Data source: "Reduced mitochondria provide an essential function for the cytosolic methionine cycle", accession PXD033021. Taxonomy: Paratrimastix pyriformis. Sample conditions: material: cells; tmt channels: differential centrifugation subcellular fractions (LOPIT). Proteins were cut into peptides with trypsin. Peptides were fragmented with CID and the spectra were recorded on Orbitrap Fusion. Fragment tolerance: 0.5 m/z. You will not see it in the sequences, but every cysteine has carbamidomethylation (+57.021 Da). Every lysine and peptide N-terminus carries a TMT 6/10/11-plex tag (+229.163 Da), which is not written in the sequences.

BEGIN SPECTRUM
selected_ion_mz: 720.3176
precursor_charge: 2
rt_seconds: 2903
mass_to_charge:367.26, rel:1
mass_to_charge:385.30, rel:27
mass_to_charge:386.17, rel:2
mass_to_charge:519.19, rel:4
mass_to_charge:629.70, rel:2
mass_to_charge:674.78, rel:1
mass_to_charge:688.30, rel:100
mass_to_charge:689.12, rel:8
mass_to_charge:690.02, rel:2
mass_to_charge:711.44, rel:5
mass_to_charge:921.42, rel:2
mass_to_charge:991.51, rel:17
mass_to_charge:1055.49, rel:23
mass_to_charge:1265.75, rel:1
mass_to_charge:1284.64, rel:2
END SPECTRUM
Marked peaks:
| m/z | ion |
|---|---|
| 385.30 | y3 +PIR |
| 921.42 | y8 |
| 519.19 | b2 +CE |
| 1055.49 | b7 |
| 367.26 | y3-18 |
| 711.44 | precursor-18(2+) |
| 386.17 | y3+i |
What it could be:
1. CEGCGM(+15.99)DPIR (90%)
Modifications: oxidation on M6; Elemental formula: C53[13C]4H95N16[15N]O20S3; Bond coverage: 2 of 9; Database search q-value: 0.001; Species: Paratrimastix pyriformis